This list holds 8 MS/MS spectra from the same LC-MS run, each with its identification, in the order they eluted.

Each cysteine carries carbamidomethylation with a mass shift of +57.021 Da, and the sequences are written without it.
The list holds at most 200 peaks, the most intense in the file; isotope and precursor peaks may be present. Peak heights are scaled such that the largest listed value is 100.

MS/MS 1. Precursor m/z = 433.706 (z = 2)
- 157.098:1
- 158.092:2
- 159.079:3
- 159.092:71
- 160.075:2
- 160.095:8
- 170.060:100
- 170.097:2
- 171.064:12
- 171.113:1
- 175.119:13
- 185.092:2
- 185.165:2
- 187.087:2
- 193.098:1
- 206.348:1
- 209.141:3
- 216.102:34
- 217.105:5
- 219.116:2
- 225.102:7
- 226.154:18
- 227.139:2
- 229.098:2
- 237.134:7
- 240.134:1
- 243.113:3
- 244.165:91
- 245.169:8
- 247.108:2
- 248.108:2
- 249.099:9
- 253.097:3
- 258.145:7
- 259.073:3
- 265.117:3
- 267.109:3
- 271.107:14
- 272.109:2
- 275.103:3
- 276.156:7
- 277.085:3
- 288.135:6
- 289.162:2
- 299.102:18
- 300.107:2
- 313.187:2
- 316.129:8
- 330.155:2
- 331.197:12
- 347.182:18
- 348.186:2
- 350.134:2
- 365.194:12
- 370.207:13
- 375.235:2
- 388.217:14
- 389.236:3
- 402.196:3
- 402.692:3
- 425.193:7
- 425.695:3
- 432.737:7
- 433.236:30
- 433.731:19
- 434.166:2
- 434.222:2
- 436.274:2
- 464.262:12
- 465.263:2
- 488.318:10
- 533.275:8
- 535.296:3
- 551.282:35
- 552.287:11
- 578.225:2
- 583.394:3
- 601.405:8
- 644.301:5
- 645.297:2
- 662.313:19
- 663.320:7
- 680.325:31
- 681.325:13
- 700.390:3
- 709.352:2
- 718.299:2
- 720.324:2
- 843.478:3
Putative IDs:
- WEYGSPK (99%)
Assignments: 157.098 = internal SP-CO; 159.092 = imm. W; 160.095 = imm. W isotope; 185.092 = internal SP; 226.154 = y2-H2O; 227.139 = y2-NH3; 244.165 = y2; 245.169 = y2 isotope; 288.135 = a2; 313.187 = y3-H2O; 316.129 = b2; 331.197 = y3; 350.134 = internal EYG; 370.207 = y4-H2O; 388.217 = y4; 425.193 = precursor-NH3++; 425.695 = precursor-NH3++ isotope; 533.275 = y5-H2O; 551.282 = y5; 552.287 = y5 isotope; 662.313 = y6-H2O; 663.320 = y6-H2O isotope; 680.325 = y6; 681.325 = y6 isotope

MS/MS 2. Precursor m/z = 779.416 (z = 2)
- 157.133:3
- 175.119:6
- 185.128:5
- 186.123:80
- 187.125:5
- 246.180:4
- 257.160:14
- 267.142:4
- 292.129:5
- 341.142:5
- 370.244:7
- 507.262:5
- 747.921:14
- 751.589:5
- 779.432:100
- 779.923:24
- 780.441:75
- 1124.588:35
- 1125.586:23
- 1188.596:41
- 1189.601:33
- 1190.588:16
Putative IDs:
- IAGKPENIVENM[Oxidation]VK (90%)
Assignments: 157.133 = a2; 185.128 = b2; 246.180 = y2; 257.160 = internal AGK; 341.142 = internal PEN; 370.244 = b4; 507.262 = y4; 1124.588 = y10-CH4SO; 1125.586 = y10-CH4SO isotope; 1188.596 = y10; 1189.601 = y10 isotope

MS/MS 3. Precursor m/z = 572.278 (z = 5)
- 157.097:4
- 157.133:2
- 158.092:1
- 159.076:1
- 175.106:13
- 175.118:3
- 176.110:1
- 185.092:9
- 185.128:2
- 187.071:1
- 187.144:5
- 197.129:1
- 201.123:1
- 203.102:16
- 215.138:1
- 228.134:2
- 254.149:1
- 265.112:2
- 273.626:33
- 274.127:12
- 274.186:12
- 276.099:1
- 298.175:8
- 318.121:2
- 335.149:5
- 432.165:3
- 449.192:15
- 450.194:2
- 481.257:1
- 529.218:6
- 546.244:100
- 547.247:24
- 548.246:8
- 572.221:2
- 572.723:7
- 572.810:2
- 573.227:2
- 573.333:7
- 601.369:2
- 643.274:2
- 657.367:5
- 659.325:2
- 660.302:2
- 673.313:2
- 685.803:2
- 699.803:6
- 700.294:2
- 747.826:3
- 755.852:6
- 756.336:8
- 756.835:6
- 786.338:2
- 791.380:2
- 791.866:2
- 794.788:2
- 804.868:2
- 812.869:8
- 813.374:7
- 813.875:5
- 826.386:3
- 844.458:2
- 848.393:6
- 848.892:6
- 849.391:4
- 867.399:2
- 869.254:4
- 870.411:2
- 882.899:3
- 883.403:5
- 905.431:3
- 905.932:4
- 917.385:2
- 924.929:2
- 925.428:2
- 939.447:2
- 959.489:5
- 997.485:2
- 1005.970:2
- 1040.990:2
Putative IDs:
- TTLNGEGLQHEDGHSHLLASTIPNCR (90%)
Assignments: 157.133 = internal LA-CO; 158.092 = y1-NH3; 159.076 = internal AS; 175.106 = a2; 175.118 = y1; 176.110 = a2 isotope; 185.092 = b2-H2O; 185.128 = internal LA; 187.071 = internal GE; 187.144 = internal TL-CO; 197.129 = internal TL-H2O; 203.102 = b2; 215.138 = internal TL; 228.134 = internal LN; 265.112 = y4-NH3++; 273.626 = y4++; 274.127 = y4++ isotope; 298.175 = b3-H2O; 318.121 = y2-NH3; 335.149 = y2; 432.165 = y3-NH3; 449.192 = y3; 450.194 = y3 isotope; 529.218 = y4-NH3; 546.244 = y4; 547.247 = y4 isotope; 548.246 = y4 2nd isotope; 659.325 = y5; 673.313 = b7; 1040.990 = b20-NH3++

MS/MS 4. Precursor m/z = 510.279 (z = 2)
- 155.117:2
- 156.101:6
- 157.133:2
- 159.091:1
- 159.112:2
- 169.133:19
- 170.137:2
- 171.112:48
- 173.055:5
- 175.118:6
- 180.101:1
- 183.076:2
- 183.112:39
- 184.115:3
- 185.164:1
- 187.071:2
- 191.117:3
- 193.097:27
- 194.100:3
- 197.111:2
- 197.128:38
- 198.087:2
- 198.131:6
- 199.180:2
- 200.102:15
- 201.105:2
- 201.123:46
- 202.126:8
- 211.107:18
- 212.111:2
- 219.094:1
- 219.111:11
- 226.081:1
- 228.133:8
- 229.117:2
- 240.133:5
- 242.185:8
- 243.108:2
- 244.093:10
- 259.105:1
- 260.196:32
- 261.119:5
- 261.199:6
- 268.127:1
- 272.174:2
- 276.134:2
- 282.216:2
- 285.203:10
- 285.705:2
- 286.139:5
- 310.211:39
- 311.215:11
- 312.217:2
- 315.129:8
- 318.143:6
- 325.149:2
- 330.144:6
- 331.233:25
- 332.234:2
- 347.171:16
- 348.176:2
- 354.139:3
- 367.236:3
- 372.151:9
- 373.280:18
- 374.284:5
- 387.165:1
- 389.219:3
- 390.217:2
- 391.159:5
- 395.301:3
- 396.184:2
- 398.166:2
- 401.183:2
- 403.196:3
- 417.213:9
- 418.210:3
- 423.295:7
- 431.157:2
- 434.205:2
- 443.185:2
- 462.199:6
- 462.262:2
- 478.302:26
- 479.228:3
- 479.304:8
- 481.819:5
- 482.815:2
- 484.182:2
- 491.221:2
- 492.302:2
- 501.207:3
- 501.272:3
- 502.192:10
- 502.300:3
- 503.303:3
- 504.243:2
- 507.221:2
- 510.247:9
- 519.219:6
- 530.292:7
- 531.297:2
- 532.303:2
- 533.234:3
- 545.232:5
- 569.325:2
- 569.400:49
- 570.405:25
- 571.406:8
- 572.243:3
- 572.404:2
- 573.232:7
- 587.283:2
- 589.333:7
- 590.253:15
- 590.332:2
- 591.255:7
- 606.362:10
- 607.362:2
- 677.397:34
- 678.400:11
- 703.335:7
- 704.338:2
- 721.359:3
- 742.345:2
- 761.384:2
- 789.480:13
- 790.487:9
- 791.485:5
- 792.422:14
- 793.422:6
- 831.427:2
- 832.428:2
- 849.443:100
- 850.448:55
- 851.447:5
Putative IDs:
- GLGDAQFALK (99%)
Assignments: 171.112 = b2; 228.133 = b3; 242.185 = y2-H2O; 244.093 = internal GDA; 260.196 = y2; 261.199 = y2 isotope; 315.129 = internal DAQ; 325.149 = b4-H2O; 331.233 = y3; 332.234 = y3 isotope; 347.171 = internal AQF; 348.176 = internal AQF isotope; 372.151 = internal GDAQ; 396.184 = b5-H2O; 418.210 = internal AQFA; 462.199 = internal DAQF; 478.302 = y4; 479.304 = y4 isotope; 501.272 = precursor-H2O++; 589.333 = y5-NH3; 590.332 = y5-NH3 isotope; 606.362 = y5; 607.362 = y5 isotope; 677.397 = y6; 678.400 = y6 isotope; 742.345 = b8-H2O; 792.422 = y7; 793.422 = y7 isotope; 831.427 = y8-H2O; 832.428 = y8-H2O isotope; 849.443 = y8; 850.448 = y8 isotope; 851.447 = y8 2nd isotope
Probably mixed in: EVGYPVIIK [z=2] - 229.117 = b2; 286.139 = b3; 373.280 = y3; 569.400 = y5; 789.480 = y7

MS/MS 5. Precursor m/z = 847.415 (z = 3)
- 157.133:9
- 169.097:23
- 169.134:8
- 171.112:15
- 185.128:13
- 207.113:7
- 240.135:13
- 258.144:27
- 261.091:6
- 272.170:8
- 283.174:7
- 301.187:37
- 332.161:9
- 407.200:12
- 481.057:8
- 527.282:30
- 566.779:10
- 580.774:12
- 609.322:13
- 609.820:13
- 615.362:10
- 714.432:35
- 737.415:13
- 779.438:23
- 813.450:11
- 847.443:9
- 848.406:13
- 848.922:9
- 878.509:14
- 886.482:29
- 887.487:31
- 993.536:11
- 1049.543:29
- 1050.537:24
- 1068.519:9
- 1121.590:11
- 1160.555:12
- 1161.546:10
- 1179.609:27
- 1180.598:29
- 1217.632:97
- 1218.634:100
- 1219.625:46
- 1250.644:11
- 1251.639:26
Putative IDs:
- VASFPAHTPDHYPAYGDVVLMPR (90%)
Assignments: 171.112 = b2; 240.135 = b3-H2O; 258.144 = b3; 272.170 = y2; 332.161 = internal SFP; 407.200 = internal PAHT; 580.774 = b11++; 609.322 = y11++; 609.820 = y11++ isotope; 615.362 = y5; 714.432 = y6; 886.482 = y8; 887.487 = y8 isotope; 1049.543 = y9; 1050.537 = y9 isotope; 1068.519 = y19++; 1160.555 = b11; 1217.632 = y11; 1218.634 = y11 isotope

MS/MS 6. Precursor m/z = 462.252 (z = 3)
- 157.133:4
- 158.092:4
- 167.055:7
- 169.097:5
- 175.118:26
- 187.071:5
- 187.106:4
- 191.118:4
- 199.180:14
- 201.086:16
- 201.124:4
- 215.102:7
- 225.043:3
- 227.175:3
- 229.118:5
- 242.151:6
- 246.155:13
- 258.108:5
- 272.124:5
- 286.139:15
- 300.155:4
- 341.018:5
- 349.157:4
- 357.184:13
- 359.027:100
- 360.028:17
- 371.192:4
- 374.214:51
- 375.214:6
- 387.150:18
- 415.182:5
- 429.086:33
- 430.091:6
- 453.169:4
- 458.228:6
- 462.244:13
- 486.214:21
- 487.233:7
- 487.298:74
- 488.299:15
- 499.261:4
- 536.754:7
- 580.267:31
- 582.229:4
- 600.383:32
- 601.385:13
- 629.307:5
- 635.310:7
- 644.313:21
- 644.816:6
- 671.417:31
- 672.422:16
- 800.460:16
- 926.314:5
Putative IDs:
- VDAAEVEALIQAR (95%)
Assignments: 158.092 = y1-NH3; 175.118 = y1; 187.071 = internal DA; 187.106 = a2; 199.180 = internal LI-CO; 201.086 = internal AE; 201.124 = internal EV-CO; 215.102 = b2; 227.175 = internal LI; 229.118 = internal EV; 242.151 = internal IQ; 246.155 = y2; 258.108 = internal DAA; 272.124 = internal AAE; 286.139 = b3; 300.155 = internal AEV; 357.184 = y3-NH3; 371.192 = internal AAEV; 374.214 = y3; 375.214 = y3 isotope; 387.150 = internal DAAE; 486.214 = b5; 487.298 = y4; 488.299 = y4 isotope; 600.383 = y5; 601.385 = y5 isotope; 671.417 = y6; 672.422 = y6 isotope; 800.460 = y7

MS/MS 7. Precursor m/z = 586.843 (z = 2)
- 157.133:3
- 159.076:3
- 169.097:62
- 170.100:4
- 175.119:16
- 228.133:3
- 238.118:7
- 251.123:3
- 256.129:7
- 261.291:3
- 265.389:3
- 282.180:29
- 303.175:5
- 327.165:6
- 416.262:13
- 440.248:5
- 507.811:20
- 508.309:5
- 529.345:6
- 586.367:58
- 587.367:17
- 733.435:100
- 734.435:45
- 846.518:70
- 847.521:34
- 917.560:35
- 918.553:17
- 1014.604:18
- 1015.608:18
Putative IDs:
- ASPALFGLLQR (99%)
Assignments: 159.076 = b2; 169.097 = internal PA; 170.100 = internal PA isotope; 175.119 = y1; 228.133 = a3; 238.118 = b3-H2O; 256.129 = b3; 282.180 = internal PAL; 303.175 = y2; 327.165 = b4; 416.262 = y3; 440.248 = b5; 507.811 = y9++; 508.309 = y9++ isotope; 529.345 = y4; 733.435 = y6; 734.435 = y6 isotope; 846.518 = y7; 847.521 = y7 isotope; 917.560 = y8; 1014.604 = y9; 1015.608 = y9 isotope

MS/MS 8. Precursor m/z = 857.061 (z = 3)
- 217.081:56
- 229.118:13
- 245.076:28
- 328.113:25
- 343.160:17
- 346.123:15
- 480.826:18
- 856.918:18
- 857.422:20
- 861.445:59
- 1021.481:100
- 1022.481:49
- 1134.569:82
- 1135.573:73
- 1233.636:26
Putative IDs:
- DETETDLFGEQAVLCGGCVELVK (90%)
Assignments: 217.081 = a2; 229.118 = internal DL; 245.076 = b2; 328.113 = b3-H2O; 346.123 = b3; 861.445 = y8; 1021.481 = y9; 1022.481 = y9 isotope; 1134.569 = y10; 1135.573 = y10 isotope; 1233.636 = y11

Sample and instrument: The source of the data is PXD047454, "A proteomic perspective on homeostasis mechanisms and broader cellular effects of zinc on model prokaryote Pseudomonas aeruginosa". Derived from Pseudomonas aeruginosa PAO1. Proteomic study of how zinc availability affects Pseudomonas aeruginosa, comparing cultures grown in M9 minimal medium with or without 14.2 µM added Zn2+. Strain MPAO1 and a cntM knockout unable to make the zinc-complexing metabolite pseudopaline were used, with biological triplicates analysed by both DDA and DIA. Sample conditions: material: cells; medium: M9 minimal medium; time: 16 h (mid-log phase). Enzyme: trypsin. MS/MS acquired on Q Exactive.